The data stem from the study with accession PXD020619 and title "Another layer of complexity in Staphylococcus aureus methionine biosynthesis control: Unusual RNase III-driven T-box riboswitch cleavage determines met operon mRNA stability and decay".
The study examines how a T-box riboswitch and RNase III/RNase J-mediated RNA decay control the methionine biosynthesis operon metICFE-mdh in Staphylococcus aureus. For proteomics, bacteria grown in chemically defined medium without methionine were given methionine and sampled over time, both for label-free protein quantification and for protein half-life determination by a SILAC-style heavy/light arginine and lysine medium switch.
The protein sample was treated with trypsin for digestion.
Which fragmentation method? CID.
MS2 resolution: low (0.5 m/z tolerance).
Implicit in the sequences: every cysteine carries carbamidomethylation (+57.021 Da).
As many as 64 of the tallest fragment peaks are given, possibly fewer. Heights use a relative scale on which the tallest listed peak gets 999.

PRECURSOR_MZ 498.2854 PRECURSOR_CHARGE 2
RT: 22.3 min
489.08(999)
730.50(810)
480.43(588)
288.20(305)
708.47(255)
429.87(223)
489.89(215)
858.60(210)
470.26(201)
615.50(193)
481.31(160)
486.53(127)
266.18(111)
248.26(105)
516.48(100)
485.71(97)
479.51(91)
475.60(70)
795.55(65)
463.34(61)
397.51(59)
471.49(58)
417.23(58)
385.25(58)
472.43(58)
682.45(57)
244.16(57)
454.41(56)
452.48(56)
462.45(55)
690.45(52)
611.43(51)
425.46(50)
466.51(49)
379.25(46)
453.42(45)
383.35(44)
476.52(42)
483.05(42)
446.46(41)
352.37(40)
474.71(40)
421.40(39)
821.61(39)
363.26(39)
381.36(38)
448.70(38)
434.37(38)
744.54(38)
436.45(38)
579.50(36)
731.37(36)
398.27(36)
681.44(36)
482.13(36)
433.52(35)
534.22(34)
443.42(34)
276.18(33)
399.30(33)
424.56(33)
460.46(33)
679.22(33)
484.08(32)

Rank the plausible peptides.
HKDVVELR (99%)

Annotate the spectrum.
248.26  b2-H2O
266.18  b2
288.20  y2
363.26  b3-H2O
381.36  b3
417.23  y3
429.87  y7++
463.34  b4-NH3
480.43  b4
481.31  b4 13C
489.08  precursor-H2O++
516.48  y4
579.50  b5
615.50  y5
690.45  b6-H2O
708.47  b6
730.50  y6
731.37  y6 13C
821.61  b7
858.60  y7

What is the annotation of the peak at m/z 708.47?
m/z 708.47 = b6; the first 6 residues (HKDVVE), charge 1+.